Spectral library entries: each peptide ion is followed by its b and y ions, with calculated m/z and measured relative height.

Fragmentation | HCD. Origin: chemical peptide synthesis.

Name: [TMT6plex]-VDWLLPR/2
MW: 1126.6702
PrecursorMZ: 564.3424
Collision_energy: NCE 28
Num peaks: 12
175.119 170 y1
272.172 180 y2
329.239 170 b1
385.256 40 y3
444.266 999 b2
498.340 40 y4
630.345 150 b3
684.419 739 y5
743.429 220 b4
799.446 120 y6
856.513 350 b5
953.566 30 b6

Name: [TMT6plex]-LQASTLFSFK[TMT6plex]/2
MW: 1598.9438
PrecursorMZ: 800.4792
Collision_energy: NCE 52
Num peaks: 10
343.254 999 b1
376.276 260 y1
471.313 769 b2
523.344 90 y2
542.350 280 b3
610.376 80 y3
629.382 260 b4
730.430 100 b5
757.445 40 y4
843.514 30 b6

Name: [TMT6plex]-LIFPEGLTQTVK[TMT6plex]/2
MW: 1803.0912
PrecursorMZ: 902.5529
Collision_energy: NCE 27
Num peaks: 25
343.254 430 b1
376.276 320 y1
456.338 729 b2
475.344 90 y2
576.392 110 y3
601.353 160 y9++
603.407 999 b3
674.887 160 y10++
700.460 20 b4
704.450 60 y4
731.429 40 y11++
805.498 120 y5
829.502 150 b5
886.524 40 b6
918.582 40 y6
975.604 160 y7
999.608 60 b7
1100.655 40 b8
1104.646 30 y8
1201.699 679 y9
1228.714 40 b9
1329.762 40 b10
1348.767 300 y10
1428.830 70 b11
1461.851 150 y11

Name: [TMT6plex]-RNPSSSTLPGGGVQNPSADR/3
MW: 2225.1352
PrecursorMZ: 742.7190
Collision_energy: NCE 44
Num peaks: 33
175.119 999 y1
193.639 110 b1++
250.661 150 b2++
290.146 80 y2
299.187 50 b3++
342.703 120 b4++
361.183 90 y3
386.219 180 b5++
386.271 300 b1
429.735 300 b6++
448.215 110 y4
480.259 230 b7++
500.314 210 b2
529.255 40 y11++
536.801 90 b8++
545.268 739 y5
613.838 30 b10++
659.311 280 y6
670.860 60 b12++
684.399 40 b4
771.431 40 b5
787.369 200 y7
841.445 220 b15++
858.463 160 b6
886.438 70 y8
943.459 150 y9
959.511 260 b7
1000.481 150 y10
1057.502 529 y11
1072.595 110 b8
1154.555 739 y12
1267.639 40 y13
1368.687 20 y14

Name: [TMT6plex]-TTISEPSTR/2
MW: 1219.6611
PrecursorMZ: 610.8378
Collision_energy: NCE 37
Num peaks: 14
175.119 310 y1
276.167 60 y2
331.218 160 b1
363.199 20 y3
432.266 220 b2
460.251 999 y4
545.350 230 b3
632.382 330 b4
676.326 170 y6
761.424 839 b5
789.410 100 y7
890.458 240 y8
945.509 80 b7
1046.557 130 b8

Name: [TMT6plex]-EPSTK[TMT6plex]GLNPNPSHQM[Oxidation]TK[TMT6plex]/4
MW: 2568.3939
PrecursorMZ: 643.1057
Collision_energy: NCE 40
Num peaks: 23
359.213 230 b1
376.276 280 y1
376.712 10 y4++
445.242 60 y5++
477.323 170 y2
501.305 80 b5++
529.816 190 b6++
537.284 50 y7++
543.298 20 b3
586.358 150 b7++
606.669 40 b13+++
624.359 80 y3
642.693 60 y13+++
643.379 999 b8++
649.355 20 b14+++
691.906 30 b9++
748.927 549 b10++
752.417 70 y4
797.454 30 b11++
840.970 110 b12++
889.476 20 y5
1171.709 30 b7
1285.752 40 b8

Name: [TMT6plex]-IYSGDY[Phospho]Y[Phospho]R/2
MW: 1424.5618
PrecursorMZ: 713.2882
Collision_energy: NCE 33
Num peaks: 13
175.119 340 y1
343.254 999 b1
418.149 30 y2
506.318 470 b2
593.350 220 b3
661.178 589 y3
765.398 639 b5
776.205 50 y4
833.227 200 y5
920.259 290 y6
1008.428 200 b6
1083.322 450 y7
1251.457 110 b7

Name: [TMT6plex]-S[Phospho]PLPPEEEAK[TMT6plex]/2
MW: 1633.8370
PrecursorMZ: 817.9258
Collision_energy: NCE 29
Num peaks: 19
376.276 130 y1
397.169 879 b1
447.313 150 y2
466.250 10 y6++
514.777 400 y7++
576.355 80 y3
607.305 549 b3
619.845 20 y9++
704.358 20 b4
705.398 80 y4
834.441 20 y5
930.453 20 b6
931.493 140 y6
1028.546 999 y7
1059.496 20 b7
1141.630 30 y8
1188.539 20 b8
1238.683 509 y9
1259.576 10 b9

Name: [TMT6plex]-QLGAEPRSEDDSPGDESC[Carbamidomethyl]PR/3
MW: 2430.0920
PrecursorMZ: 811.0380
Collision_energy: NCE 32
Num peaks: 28
175.119 20 y1
272.172 50 y2
358.229 120 b1
459.193 30 y8++
471.313 50 b2
491.288 50 b7++
519.234 100 y4
528.334 30 b3
599.371 50 b4
648.277 240 y5
656.838 340 b10++
714.352 769 b11++
728.414 629 b5
757.868 90 b12++
820.325 30 y7
834.905 20 b14++
852.350 999 y15++
892.418 300 b15++
917.378 110 y8
956.940 60 b16++
980.901 50 y18++
1000.456 20 b17++
1004.410 320 y9
1037.443 50 y19++
1080.471 30 b18++
1119.437 110 y10
1128.997 10 b19++
1234.464 20 y11

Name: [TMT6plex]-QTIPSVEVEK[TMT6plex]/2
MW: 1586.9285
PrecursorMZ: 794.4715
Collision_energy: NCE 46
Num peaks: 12
358.229 999 b1
376.276 260 y1
459.276 789 b2
505.318 160 y2
572.361 160 b3
604.387 100 y3
733.429 60 y4
756.445 40 b5
832.498 20 y5
919.530 20 y6
984.556 10 b7
1016.583 50 y7

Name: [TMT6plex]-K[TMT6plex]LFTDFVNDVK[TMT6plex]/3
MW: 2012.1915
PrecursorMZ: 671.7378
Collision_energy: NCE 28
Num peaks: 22
294.218 30 b1++
350.760 60 b2++
352.711 10 y4++
376.276 200 y1
402.245 10 y5++
424.294 120 b3++
474.818 100 b4++
475.344 340 y2
532.331 999 b5++
590.371 120 y3
605.865 400 b6++
655.400 669 b7++
704.414 410 y4
712.421 160 b8++
769.935 460 b9++
803.482 90 y5
819.469 90 b10++
950.551 160 y6
1063.655 20 b5
1065.578 20 y7
1166.625 20 y8
1210.724 10 b6

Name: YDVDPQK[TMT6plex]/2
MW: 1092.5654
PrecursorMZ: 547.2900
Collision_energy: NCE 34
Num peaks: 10
279.098 500 b2
358.711 90 y4++
376.276 270 y1
378.166 70 b3
493.193 120 b4
504.334 120 y2
601.387 999 y3
716.414 190 y4
815.482 40 y5
930.509 10 y6